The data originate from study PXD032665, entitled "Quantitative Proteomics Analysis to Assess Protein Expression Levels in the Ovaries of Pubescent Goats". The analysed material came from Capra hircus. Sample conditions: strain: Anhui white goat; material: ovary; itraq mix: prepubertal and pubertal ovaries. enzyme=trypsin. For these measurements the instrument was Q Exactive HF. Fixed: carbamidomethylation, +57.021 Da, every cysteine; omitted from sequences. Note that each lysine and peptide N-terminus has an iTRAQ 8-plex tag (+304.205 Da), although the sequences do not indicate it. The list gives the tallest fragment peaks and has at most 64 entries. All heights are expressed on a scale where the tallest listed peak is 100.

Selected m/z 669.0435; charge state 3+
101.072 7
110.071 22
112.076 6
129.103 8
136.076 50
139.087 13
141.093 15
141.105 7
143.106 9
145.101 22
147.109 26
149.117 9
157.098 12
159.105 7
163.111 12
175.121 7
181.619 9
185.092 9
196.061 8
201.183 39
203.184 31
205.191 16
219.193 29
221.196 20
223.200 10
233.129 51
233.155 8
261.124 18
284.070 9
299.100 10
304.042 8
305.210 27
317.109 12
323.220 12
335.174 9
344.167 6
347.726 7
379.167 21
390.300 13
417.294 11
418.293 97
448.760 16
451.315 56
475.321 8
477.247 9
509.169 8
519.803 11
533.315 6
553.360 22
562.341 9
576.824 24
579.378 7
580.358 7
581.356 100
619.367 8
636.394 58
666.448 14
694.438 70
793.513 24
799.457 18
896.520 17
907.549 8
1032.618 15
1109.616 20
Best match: LYIVGGSDPYGQK - confident
Molecular formula: C78[13C]14H145N21[15N]2O26 | Precursor mass error: -2.7 ppm | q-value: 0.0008 | Protein's organism: Capra hircus | Precursor neutral mass: 2004.109 Da | Order taken from the database: S7-D8
Assigned peaks:
101.07 Imm-Q
129.10 int VG-CO
136.08 Imm-Y
157.10 int VG
233.13 int PY-CO
261.12 int PY
305.21 intact tag
317.11 int GGSD
390.30 a1
418.29 b1
448.76 y5(2+)
451.32 y1
553.36 a2
562.34 y2-NH3
579.38 y2
581.36 b2
619.37 y3-NH3
636.39 y3
666.45 a3
694.44 b3
793.51 b4
799.46 y4
896.52 y5
907.55 b6
1109.62 b8